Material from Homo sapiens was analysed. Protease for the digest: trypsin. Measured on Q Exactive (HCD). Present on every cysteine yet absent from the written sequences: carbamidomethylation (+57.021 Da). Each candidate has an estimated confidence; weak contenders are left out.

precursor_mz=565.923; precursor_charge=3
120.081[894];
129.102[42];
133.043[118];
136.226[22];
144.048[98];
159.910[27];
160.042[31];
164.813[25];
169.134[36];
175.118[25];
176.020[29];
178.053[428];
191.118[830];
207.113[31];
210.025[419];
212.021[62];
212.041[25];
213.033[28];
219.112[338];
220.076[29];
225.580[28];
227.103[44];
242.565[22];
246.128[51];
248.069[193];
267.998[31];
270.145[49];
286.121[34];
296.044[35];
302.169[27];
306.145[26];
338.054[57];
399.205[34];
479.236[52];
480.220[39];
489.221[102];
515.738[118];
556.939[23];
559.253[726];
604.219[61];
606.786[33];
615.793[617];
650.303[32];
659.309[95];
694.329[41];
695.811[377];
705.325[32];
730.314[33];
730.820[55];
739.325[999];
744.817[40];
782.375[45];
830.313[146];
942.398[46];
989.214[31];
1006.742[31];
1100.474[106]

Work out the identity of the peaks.
120.081 imm F, 133.043 imm C(cam), 191.118 a2+, 219.112 b2+, 220.076 int(SC-CO), 248.069 int(SC), 306.145 b3+, 480.220 y8++, 489.221 y4+, 515.738 y9++, 559.253 y10++, 606.786 y11-H2O++, 615.793 y11++, 695.811 y12++, 730.314 y13-H2O++, 730.820 y13-NH3++, 739.325 y13++, 782.375 y7-NH3+, 942.398 y8-NH3+, 1100.474 y10-NH3+

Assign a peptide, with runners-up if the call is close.
AFSCISACGPRPGRC
ID confidence: secure
Alternatives: none close